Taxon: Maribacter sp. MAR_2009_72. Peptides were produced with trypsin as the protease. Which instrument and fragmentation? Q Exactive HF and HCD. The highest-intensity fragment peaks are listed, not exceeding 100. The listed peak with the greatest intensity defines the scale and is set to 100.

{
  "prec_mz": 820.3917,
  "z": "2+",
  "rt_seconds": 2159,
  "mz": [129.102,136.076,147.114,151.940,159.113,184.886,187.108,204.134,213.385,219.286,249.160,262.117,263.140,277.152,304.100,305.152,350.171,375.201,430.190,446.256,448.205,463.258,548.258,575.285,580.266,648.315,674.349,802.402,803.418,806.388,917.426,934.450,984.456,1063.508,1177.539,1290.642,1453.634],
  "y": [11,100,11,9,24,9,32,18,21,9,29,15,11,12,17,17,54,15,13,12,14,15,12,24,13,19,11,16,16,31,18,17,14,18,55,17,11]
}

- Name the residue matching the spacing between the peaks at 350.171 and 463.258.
  A gap of 113.087 fits leucine or isoleucine (L/I), residue mass 113.084.

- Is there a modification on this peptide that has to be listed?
  Nope.

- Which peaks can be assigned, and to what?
  - y1 +K, 147.114
- y2 +G, 204.134
- y4 +ED, 448.205
- y6 +TV, 648.315
- y8 +SA, 806.388
- y9 +Q, 934.450
- y10 +E, 1063.508
- y11 +N, 1177.539
- y12 +I, 1290.642
- b2 +SV, 187.108
- b3 +Y, 350.171
- b4 +I, 463.258
- y1-H2O, 129.102
- y4-H2O, 430.190
- y9-NH3, 917.426
- y11-H2O++, 580.266
- a2, 159.113
- int VY, 263.140
- imm. Y, 136.076

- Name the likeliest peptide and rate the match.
  SVYINEQSATVEDGK
Estimated confidence: 0.99

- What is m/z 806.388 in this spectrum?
  m/z 806.388 represents y8, namely the last 8 residues (SATVEDGK), charge 1+.

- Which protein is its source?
  Dodecin domain-containing protein (SAMN05192540_1786, A0A1H4N053, Maribacter dokdonensis), residues 37 to 51; it is shared, with other genes numbering 2.

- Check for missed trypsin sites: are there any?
  No missed cleavages.

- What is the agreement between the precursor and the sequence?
  Error in ppm: -3.0 (calculated m/z 820.3941).